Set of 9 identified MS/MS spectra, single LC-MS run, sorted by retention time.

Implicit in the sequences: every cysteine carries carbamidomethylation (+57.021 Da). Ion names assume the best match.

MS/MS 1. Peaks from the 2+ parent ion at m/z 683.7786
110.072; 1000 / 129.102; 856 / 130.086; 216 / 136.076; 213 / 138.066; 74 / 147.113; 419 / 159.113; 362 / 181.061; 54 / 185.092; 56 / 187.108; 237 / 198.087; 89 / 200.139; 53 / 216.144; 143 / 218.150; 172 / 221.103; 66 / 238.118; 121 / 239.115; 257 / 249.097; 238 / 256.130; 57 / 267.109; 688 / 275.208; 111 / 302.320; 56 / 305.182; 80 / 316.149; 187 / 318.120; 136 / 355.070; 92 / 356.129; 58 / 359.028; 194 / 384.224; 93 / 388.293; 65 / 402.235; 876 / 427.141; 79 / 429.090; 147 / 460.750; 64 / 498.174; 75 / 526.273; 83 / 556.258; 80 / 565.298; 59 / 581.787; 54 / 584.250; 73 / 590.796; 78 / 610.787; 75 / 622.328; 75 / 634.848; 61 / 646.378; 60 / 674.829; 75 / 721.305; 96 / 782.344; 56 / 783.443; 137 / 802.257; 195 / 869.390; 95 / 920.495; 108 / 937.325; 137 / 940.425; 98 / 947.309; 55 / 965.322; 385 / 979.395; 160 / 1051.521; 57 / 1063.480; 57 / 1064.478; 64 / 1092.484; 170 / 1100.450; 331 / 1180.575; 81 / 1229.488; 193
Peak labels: [(147.113, "y1"), (218.150, "y2"), (305.182, "y3"), (402.235, "y4"), (565.298, "y5"), (622.328, "y6"), (782.344, "y7"), (869.390, "y8"), (940.425, "y9"), (1100.450, "y10"), (1229.488, "y11"), (267.109, "b2"), (427.141, "b3"), (498.174, "b4"), (802.257, "b7"), (965.322, "b8"), (129.102, "y1-H2O"), (130.086, "y1-NH3"), (200.139, "y2-H2O"), (384.224, "y4-H2O"), (249.097, "b2-H2O"), (947.309, "b8-H2O"), (239.115, "a2"), (937.325, "a8"), (185.092, "int PS"), (238.118, "int PSA-H2O"), (256.130, "int PSA"), (110.072, "imm. H"), (136.076, "imm. Y")]
Suggested sequence: HECASCGYPSAK
P(correct): 99%
Close rivals: none found
Likely interfering peptide: SVEMHHEELKK, 2+, precursor 683.84. Ions: b2 187.108, y2 275.208, b3 316.149, y3 388.293, b5 584.250, y5 646.378, b6 721.305, y7 920.495, b8 979.395, b9 1092.484, y9 1180.575

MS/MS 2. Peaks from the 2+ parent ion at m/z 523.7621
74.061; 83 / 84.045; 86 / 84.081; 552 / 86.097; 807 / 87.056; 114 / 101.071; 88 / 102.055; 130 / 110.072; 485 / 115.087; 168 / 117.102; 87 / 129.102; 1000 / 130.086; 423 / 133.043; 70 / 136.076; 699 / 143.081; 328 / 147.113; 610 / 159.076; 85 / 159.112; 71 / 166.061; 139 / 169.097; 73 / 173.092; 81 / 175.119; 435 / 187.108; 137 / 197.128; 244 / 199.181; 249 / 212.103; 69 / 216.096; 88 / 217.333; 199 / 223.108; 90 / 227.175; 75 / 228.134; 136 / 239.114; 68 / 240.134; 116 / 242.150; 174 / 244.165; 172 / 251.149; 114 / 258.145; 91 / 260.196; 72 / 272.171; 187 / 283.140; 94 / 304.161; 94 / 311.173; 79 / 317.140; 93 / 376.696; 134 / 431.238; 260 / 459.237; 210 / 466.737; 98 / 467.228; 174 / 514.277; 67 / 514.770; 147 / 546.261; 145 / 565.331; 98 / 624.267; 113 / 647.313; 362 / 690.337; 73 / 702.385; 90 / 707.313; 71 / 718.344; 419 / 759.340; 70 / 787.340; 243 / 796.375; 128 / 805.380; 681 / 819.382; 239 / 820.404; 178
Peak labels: [(175.119, "y1"), (431.238, "y4"), (546.261, "y5"), (647.313, "y6"), (718.344, "y7"), (805.380, "y8"), (143.081, "b2"), (242.150, "b3"), (311.173, "b4-H2O"), (115.087, "a2"), (240.134, "int AVS-H2O"), (258.145, "int AVS"), (74.061, "imm. T"), (87.056, "imm. N")]
Suggested sequence: AAVSATDAANR
P(correct): 90%
Close rivals: none found

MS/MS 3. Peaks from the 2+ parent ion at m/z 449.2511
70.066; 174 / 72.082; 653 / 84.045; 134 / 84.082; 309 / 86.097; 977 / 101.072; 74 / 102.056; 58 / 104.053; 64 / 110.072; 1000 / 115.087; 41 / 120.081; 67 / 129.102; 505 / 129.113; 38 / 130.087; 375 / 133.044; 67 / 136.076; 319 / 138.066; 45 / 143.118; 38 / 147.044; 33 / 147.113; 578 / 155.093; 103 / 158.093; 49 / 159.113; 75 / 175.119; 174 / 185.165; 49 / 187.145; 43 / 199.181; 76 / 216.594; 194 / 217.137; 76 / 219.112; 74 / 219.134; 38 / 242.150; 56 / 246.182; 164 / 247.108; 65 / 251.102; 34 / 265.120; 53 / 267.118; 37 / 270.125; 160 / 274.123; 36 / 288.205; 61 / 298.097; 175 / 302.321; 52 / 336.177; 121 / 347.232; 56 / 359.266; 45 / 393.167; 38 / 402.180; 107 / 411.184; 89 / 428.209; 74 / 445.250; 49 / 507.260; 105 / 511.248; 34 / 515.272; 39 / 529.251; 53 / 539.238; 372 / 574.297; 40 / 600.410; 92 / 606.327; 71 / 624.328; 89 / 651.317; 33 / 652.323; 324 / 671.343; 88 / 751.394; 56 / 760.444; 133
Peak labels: [(147.113, "y1"), (246.182, "y2"), (359.266, "y3"), (600.410, "y5"), (760.444, "y6"), (298.097, "b2"), (411.184, "b3"), (539.238, "b4"), (270.125, "b4++"), (652.323, "b5"), (751.394, "b6"), (129.102, "y1-H2O"), (130.087, "y1-NH3"), (393.167, "b3-H2O"), (511.248, "a4"), (624.328, "a5"), (242.150, "int LQ"), (274.123, "int CL"), (402.180, "int CLQ"), (72.082, "imm. V"), (84.045, "imm. Q-NH3"), (84.082, "imm. K-NH3"), (86.097, "imm. L/I"), (101.072, "imm. Q"), (110.072, "imm. H"), (133.044, "imm. C(cam)")]
Suggested sequence: HCLQLVK
P(correct): 99%
Close rivals: none found

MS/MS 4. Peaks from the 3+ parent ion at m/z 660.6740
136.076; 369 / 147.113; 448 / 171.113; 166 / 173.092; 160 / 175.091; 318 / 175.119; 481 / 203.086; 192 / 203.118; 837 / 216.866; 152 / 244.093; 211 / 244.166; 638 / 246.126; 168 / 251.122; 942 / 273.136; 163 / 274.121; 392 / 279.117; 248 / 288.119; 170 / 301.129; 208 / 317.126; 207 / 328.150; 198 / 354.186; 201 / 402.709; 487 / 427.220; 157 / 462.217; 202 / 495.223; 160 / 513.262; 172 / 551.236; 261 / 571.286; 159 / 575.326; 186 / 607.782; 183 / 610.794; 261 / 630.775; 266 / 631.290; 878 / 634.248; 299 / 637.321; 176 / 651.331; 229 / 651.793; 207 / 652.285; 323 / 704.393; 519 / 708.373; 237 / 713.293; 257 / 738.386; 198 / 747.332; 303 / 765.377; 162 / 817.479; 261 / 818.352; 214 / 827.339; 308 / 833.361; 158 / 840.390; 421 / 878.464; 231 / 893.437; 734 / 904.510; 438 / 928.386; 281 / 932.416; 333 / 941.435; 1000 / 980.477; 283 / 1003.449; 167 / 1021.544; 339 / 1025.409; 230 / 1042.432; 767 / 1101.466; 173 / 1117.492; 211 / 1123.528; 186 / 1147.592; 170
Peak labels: [(147.113, "y1"), (575.326, "y5"), (738.386, "y6"), (980.477, "y8"), (637.321, "y11++"), (513.262, "b4"), (354.186, "b6++"), (402.709, "b7++"), (136.076, "imm. Y")]
Suggested sequence: NNQRPPPPVNQYQSNVK
P(correct): 90%
Close rivals: none found

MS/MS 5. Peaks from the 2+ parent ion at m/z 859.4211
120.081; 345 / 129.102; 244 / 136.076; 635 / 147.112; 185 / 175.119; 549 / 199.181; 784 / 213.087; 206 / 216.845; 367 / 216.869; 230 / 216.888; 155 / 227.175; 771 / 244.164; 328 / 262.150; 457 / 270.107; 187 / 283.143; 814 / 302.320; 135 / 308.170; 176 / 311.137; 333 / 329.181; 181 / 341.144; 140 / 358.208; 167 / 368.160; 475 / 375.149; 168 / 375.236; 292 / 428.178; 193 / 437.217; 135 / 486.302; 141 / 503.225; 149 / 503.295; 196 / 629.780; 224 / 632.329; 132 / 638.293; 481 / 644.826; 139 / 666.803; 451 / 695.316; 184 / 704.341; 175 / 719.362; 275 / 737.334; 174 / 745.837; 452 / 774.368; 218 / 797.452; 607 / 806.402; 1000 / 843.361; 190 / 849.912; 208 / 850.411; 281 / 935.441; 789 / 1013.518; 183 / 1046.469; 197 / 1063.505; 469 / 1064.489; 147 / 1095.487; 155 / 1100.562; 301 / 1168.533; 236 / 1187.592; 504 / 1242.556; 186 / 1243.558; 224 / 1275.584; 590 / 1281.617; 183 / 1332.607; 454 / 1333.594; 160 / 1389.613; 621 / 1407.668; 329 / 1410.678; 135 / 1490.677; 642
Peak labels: [(175.119, "y1"), (262.150, "y2"), (375.236, "y3"), (503.295, "y4"), (632.329, "y5"), (719.362, "y6"), (806.402, "y7"), (935.441, "y8"), (1063.505, "y9"), (1275.584, "y11"), (638.293, "y11++"), (1332.607, "y12"), (666.803, "y12++"), (1389.613, "y13"), (695.316, "y13++"), (1490.677, "y14"), (745.837, "y14++"), (227.175, "b2"), (358.208, "y3-NH3"), (1046.469, "y9-NH3"), (629.780, "y11-NH3++"), (737.334, "y14-NH3++"), (199.181, "a2"), (849.912, "parent-H2O++"), (850.411, "parent-NH3++"), (213.087, "int PD"), (270.107, "int GPD"), (329.181, "int QLS"), (341.144, "int PDQ")]
Suggested sequence: ILTGGPDQESSEQLSR with an M+1 precursor
P(correct): 90%
Close rivals: none found

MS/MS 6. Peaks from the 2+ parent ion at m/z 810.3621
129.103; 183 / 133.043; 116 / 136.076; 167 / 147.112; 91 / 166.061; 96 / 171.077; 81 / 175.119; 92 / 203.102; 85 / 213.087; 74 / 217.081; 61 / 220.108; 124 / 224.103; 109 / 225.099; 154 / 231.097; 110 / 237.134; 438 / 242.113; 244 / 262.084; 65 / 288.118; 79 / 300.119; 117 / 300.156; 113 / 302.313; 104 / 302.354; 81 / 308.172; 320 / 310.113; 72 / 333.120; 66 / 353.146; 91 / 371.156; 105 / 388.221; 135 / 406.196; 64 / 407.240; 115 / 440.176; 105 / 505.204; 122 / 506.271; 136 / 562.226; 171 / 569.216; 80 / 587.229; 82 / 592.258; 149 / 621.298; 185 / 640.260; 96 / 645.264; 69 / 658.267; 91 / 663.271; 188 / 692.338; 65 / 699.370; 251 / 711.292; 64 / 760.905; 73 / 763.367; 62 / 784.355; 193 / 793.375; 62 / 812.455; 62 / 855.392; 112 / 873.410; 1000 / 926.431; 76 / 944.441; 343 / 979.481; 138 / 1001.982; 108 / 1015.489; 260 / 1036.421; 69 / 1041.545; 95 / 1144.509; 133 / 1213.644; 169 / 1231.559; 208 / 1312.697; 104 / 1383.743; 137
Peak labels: [(505.204, "y4"), (562.226, "y5"), (663.271, "y6"), (873.410, "y8"), (944.441, "y9"), (1015.489, "y10"), (1231.559, "y12"), (645.264, "y6-H2O"), (855.392, "y8-H2O"), (926.431, "y9-H2O"), (242.113, "b3-H2O"), (371.156, "b4-H2O"), (587.229, "b6-H2O"), (658.267, "b7-H2O"), (288.118, "int SEA"), (310.113, "int GHD"), (506.271, "int PLTGH"), (621.298, "int PLTGHD"), (136.076, "imm. Y")]
Suggested sequence: ASTESEAAPLTGHDYA
P(correct): 99%
Close rivals: none found

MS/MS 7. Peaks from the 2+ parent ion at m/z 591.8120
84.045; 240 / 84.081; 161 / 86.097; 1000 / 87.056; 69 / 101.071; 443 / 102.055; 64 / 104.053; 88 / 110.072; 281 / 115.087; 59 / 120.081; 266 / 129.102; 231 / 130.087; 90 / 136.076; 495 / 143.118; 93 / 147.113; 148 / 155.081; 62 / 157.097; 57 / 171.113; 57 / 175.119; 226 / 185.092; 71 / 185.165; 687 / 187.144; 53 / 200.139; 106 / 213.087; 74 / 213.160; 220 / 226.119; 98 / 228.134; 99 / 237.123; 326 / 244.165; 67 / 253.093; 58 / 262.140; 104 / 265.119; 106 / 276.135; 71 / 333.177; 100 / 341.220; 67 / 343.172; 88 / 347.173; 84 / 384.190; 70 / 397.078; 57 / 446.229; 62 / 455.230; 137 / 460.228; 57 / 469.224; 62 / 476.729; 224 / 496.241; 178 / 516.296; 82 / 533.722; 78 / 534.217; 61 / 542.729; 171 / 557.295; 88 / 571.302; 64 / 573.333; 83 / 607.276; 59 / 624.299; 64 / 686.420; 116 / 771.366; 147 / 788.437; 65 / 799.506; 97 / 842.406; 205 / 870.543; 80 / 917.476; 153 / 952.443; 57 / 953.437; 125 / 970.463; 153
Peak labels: [(147.113, "y1"), (262.140, "y2"), (333.177, "y3"), (496.241, "y4"), (624.299, "y5"), (771.366, "y6"), (842.406, "y7"), (970.463, "y8"), (213.160, "b2"), (341.220, "b3"), (129.102, "y1-H2O"), (130.087, "y1-NH3"), (607.276, "y5-NH3"), (953.437, "y8-NH3"), (476.729, "y8-H2O++"), (185.165, "a2"), (200.139, "int VQ-CO"), (228.134, "int VQ"), (276.135, "int FQ"), (347.173, "int QAF"), (84.045, "imm. Q-NH3"), (84.081, "imm. K-NH3"), (86.097, "imm. L/I"), (101.071, "imm. Q"), (120.081, "imm. F"), (136.076, "imm. Y")]
Suggested sequence: LVQAFQYADK
P(correct): 99%
Close rivals: none found
Likely interfering peptide: SPQAIILSPTR, 2+, precursor 591.85. Ions: y1 175.119, b2 185.092, b4 384.190, y5 573.333, y6 686.420, y7 799.506, y8 870.543

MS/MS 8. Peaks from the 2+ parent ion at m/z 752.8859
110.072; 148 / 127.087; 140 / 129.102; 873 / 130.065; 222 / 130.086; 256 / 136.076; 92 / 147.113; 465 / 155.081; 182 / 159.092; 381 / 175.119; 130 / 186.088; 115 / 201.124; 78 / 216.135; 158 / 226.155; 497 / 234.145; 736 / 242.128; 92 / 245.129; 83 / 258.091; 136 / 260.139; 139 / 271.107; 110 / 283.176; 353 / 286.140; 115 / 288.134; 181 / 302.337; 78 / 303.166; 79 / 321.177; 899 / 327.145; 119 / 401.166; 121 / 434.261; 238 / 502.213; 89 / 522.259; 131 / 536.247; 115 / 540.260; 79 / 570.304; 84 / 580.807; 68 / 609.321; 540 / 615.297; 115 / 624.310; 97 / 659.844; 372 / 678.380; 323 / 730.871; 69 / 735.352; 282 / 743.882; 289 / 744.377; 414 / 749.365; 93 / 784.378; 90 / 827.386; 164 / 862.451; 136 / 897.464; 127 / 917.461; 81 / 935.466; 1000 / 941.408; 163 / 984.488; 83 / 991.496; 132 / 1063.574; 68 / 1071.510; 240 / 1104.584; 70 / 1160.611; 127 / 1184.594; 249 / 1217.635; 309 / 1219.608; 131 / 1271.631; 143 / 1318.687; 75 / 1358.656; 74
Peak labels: [(147.113, "y1"), (234.145, "y2"), (321.177, "y3"), (434.261, "y4"), (678.380, "y6"), (935.466, "y8"), (1160.611, "y10"), (580.807, "y10++"), (1217.635, "y11"), (609.321, "y11++"), (1318.687, "y12"), (659.844, "y12++"), (288.134, "b2"), (570.304, "b5"), (827.386, "b7"), (1071.510, "b9"), (1184.594, "b10"), (1271.631, "b11"), (1358.656, "b12"), (129.102, "y1-H2O"), (130.086, "y1-NH3"), (216.135, "y2-H2O"), (303.166, "y3-H2O"), (917.461, "y8-H2O"), (327.145, "b3-H2O"), (260.139, "a2"), (743.882, "parent-H2O++"), (744.377, "parent-NH3++"), (127.087, "int GP-CO"), (155.081, "int GP"), (201.124, "int LS"), (226.155, "int PK"), (245.129, "int PF"), (258.091, "int PC"), (283.176, "int GPK"), (502.213, "int PCPF"), (615.297, "int PCPFL"), (159.092, "imm. W")]
Suggested sequence: WTGPKPCPFLSSK
P(correct): 99%
Close rivals: none found

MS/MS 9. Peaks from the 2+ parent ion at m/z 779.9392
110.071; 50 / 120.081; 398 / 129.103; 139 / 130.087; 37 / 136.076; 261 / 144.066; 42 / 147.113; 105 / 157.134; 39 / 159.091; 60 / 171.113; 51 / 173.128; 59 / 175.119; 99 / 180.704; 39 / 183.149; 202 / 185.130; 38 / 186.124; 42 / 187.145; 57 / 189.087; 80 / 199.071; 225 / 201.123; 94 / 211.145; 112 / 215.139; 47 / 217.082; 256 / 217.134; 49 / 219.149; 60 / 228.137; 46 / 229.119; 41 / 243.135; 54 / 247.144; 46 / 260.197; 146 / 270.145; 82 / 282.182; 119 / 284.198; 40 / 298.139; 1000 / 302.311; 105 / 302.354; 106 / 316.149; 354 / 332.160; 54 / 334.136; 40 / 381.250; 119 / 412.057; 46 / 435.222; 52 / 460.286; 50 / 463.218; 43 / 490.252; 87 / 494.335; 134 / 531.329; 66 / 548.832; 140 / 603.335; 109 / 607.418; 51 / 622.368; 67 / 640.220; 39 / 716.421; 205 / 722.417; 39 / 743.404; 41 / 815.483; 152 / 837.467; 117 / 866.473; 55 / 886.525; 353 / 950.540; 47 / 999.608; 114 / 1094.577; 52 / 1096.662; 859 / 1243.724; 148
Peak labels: [(147.113, "y1"), (260.197, "y2"), (490.252, "y4"), (603.335, "y5"), (716.421, "y6"), (815.483, "y7"), (886.525, "y8"), (999.608, "y9"), (1096.662, "y10"), (548.832, "y10++"), (1243.724, "y11"), (622.368, "y11++"), (217.082, "b2"), (316.149, "b3"), (463.218, "b4"), (129.103, "y1-H2O"), (130.087, "y1-NH3"), (199.071, "b2-H2O"), (298.139, "b3-H2O"), (189.087, "a2"), (435.222, "a4"), (157.134, "int IA-CO"), (171.113, "int AV"), (173.128, "int TV-CO"), (183.149, "int PI-CO"), (185.130, "int IA"), (201.123, "int TV"), (211.145, "int PI"), (219.149, "int VF-CO"), (229.119, "int ID"), (247.144, "int VF"), (282.182, "int PIA"), (284.198, "int IAV"), (381.250, "int PIAV"), (494.335, "int PIAVL"), (607.418, "int PIAVLI"), (120.081, "imm. F")]
Suggested sequence: DTVFPIAVLIDDLK
P(correct): 99%
Close rivals: none found

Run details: The sample was sourced from Giardia duodenalis assemblage B. The study tests how stable transfection with a plasmid expressing a foreign gene (E. coli glucuronidase A, GusA, with a puromycin resistance marker) changes the whole proteome of Giardia lamblia WBC6 trophozoites. Untransfected and GusA-transfected trophozoites were compared by label-free shotgun proteomics with three biological replicates each and three repeat injections. The sample: strain: WBC6; material: trophozoites; genotype: wild type (untransfected); medium: modified TYI-S-33. Proteins were cut into peptides with trypsin. Setup: Q Exactive HF, HCD.